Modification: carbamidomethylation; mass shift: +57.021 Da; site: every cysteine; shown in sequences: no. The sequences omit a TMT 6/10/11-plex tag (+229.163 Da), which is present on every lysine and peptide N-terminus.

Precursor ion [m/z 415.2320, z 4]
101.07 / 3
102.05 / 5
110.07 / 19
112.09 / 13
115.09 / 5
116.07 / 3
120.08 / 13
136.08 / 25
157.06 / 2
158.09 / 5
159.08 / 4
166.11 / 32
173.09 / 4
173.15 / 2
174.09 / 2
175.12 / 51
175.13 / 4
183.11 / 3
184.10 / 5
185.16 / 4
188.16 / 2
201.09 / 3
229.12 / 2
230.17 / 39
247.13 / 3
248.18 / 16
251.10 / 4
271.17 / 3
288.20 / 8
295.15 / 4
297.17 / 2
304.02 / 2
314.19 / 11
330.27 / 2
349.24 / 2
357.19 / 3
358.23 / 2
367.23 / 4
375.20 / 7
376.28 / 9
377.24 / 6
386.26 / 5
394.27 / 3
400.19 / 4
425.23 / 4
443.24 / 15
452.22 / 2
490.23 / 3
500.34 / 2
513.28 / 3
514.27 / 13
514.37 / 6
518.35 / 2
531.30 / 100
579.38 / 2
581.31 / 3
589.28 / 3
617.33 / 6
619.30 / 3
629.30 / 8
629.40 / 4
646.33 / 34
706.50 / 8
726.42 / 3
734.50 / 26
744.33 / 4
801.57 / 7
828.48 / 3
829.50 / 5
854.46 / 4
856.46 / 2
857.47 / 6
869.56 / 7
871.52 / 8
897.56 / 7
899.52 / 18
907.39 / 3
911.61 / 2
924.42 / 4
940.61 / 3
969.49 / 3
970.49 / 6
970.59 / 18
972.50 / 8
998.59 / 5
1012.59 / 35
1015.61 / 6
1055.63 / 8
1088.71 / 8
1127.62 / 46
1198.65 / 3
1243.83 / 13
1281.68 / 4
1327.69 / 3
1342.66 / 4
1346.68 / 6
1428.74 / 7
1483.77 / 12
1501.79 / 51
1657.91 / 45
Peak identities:
175.12 y1
166.11 y2 2+
531.30 y4
646.33 y5
924.42 y7
1281.68 y8
377.24 b1
734.50 b2
897.56 b3
1012.59 b4
1127.62 b5
1198.65 b6
1327.69 b7
158.09 y1-NH3
314.19 y2-NH3
443.24 y3-NH3
514.27 y4-NH3
629.30 y5-NH3
744.33 y6-NH3
907.39 y7-NH3
349.24 a1
706.50 a2
869.56 a3
1657.91 prec
173.09 AE-CO internal
201.09 AE internal
357.19 AER internal
102.05 immonium E
112.09 immonium R-NH3
120.08 immonium F
136.08 immonium Y
230.17 whole tag
Candidates:
  FKYDDAERR, confident
Monoisotopic mass: 1656.8989 Da | Mass error: -0.0 ppm | Share of listed intensity explained: 59% | Backbone bonds with an ion: 8 of 8 | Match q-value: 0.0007 | Taxon: Homo sapiens | Order taken from the database: none

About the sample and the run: Source organism: Homo sapiens. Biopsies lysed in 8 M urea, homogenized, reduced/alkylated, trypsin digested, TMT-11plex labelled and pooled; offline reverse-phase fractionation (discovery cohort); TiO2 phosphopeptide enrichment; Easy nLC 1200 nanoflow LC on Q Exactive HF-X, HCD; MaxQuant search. Protease for the digest: trypsin. The instrument used was Q Exactive HF-X. Fragment m/z values are singly charged equivalents where a charge could be assigned, and as recorded otherwise.